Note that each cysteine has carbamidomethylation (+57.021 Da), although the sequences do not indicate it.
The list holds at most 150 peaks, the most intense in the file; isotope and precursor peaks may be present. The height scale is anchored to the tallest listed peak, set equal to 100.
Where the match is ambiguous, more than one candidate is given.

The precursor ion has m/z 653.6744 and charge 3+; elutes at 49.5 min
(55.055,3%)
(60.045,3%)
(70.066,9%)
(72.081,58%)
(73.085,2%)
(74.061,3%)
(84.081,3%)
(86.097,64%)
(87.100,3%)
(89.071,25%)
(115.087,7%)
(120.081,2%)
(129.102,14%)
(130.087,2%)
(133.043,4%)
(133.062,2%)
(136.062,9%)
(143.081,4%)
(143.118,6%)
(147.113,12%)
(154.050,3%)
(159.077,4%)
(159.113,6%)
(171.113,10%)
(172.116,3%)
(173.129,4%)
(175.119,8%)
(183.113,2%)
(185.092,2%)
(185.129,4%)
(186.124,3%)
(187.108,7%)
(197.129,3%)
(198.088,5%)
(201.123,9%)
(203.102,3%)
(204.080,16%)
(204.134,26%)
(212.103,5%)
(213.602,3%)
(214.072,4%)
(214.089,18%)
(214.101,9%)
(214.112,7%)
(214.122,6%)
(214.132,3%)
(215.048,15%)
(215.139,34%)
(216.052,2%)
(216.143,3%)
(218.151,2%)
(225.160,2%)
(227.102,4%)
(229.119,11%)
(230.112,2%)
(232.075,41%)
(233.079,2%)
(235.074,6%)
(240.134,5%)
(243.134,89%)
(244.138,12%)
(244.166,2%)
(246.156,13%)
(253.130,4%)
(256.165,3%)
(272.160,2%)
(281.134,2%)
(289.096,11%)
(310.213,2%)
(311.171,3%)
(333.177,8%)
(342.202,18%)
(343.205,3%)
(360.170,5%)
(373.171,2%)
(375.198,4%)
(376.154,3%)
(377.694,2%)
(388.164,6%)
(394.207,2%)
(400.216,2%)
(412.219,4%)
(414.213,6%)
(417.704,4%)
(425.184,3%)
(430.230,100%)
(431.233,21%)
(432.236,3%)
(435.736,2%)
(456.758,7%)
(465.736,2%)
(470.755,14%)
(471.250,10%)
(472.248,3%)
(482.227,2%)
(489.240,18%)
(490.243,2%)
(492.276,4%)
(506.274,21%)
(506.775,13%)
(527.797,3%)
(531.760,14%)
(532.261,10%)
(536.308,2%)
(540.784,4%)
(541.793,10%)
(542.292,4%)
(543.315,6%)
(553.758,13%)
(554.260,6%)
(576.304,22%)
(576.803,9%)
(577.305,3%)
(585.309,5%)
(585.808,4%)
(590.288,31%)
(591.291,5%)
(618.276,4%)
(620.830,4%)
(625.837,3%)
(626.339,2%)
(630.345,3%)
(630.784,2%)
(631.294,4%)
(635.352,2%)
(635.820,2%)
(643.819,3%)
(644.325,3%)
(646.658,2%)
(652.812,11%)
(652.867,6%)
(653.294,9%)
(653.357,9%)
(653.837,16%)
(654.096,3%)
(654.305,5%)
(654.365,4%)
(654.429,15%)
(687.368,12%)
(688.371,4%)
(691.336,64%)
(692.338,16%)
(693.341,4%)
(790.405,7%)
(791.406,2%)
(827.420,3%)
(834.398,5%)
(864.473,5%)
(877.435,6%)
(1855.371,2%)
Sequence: ACGVSRPVIAASVTTNEAR
P(correct): 0.99
Mods: only the fixed ones
Molecular formula: C80H139N27O28S
Theoretical neutral mass: 1958.0004 Da
Mass error: +0.5 ppm
Cleavages seen: 15 of 18
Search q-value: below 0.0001
Protein: 13 kDa ribonucleoprotein-associated protein (CNAG_03435, J9VVL6)
Precursor neutral mass: 1958.001 Da
Order not shown by the fragments: A1-C2, S5-R6, P7-V8
Peak annotations: 691.34 (y6+), 86.10 (imm L/I), 72.08 (imm V), 232.08 (b2+), 590.29 (y5+), 576.30 (b12-H2O++), 506.27 (b10++), 489.24 (y4+), 692.34 (y6+ 13C), 204.08 (a2+), 470.76 (b9++), 246.16 (y2+), 506.78 (b10++ 13C), 244.14 (int. SR), 289.10 (b3+), 541.79 (b11++), 201.12 (int. VT), 576.80 (b12-H2O++ 13C), 70.07 (imm P), 175.12 (y1+), 115.09 (int. AA-CO), 790.41 (y7+), 187.11 (int. VS), 159.11 (int. VS-CO), 877.44 (y8+), 388.16 (b4+), 414.21 (b8++), 591.29 (y5+ 13C), 212.10 (int. AAS-H2O), 585.31 (b12++), 360.17 (a4+), 864.47 (y17++), 542.29 (b11++ 13C), 631.29 (b6+), 133.04 (imm C(cam)), 185.13 (int. IA), 143.08 (int. AA), 693.34 (y6+ 13C2), 159.08 (int. AS), 375.20 (y3+), 585.81 (b12++ 13C), 173.13 (int. VT-CO), 625.84 (b13-H2O++), 87.10 (imm L/I 13C), 577.31 (b12-H2O++ 13C2), 197.13 (int. PV), 256.17 (int. IAA), 60.05 (imm S), 203.10 (int. TT), 74.06 (imm T), 827.42 (b8+), 310.21 (int. PVI), 185.09 (int. TT-H2O), 626.34 (b13-H2O++ 13C), 490.24 (y4+ 13C), 791.41 (y7+ 13C), 465.74 (y9-H2O++), 233.08 (b2+ 13C), 183.11 (int. VT-H2O), 73.09 (imm V 13C), 230.11 (int. AAS)
Likely interfering peptide: IEVEM[Oxidation]GSIPEGK (2+, m/z 652.82): 147.11 (y1+), 204.13 (y2+), 243.13 (b2+), 333.18 (y3+), 342.20 (b3+), 430.23 (y4+), 543.32 (y5+), 618.28 (b5+), 630.35 (y6+), 687.37 (y7+), 834.40 (y8+)

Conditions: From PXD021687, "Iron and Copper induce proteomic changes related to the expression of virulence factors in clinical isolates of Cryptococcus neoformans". Species sampled: Cryptococcus neoformans VNI. Experimental condition: strain: clinical isolate 2807 (VNI); material: cytoplasmic protein extract of yeast cells; medium: minimal medium. Digested with trypsin. Recorded on Q Exactive HF.